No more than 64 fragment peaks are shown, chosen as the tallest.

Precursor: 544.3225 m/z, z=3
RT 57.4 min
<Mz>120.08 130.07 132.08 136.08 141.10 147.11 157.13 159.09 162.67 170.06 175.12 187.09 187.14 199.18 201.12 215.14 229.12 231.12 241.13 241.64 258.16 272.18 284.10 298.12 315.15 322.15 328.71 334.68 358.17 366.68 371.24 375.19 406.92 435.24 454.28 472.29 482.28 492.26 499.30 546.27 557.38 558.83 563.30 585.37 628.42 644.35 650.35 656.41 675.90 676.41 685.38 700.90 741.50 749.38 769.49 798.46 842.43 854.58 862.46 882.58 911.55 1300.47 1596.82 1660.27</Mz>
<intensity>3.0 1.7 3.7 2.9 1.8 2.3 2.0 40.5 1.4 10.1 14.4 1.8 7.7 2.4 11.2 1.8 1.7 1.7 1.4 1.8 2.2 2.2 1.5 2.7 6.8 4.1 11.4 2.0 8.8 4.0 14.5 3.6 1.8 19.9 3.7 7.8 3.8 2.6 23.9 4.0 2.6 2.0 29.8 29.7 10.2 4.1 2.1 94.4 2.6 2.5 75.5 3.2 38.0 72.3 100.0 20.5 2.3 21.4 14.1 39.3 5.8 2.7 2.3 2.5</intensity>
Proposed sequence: RTLTLALIWQLM[Oxidation]R (very high, 99%)
Modified residues: oxidation on M12 | Elemental formula: C74H127N21O18S | Explained intensity: 88% | Cleavages seen: 11 of 12 | Protein: Plastin-2 (LCP1, P13796) | Residues: 488-500 | Organism: Homo sapiens | Order not fixed by the main ion series: R1-T2
Annotation: 159.09 immonium W, 175.12 y1, 187.14 int. TL-CO, 215.14 int. TL, 241.13 b2-NH3, 258.16 b2, 315.15 int. WQ, 322.15 y2, 328.71 b6++, 366.68 y5-NH3++, 371.24 b3, 375.19 y5++, 435.24 y3, 454.28 b4-H2O, 472.29 b4, 499.30 y4-CH4SO, 546.27 y4-NH3, 557.38 a5, 563.30 y4, 585.37 b5, 628.42 a6, 656.41 b6, 685.38 y5-CH4SO, 741.50 a7, 749.38 y5, 769.49 b7, 798.46 y6-CH4SO, 854.58 a8, 862.46 y6, 882.58 b8, 911.55 y7-CH4SO

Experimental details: The sample was sourced from Homo sapiens. Ion dissociation was performed by HCD.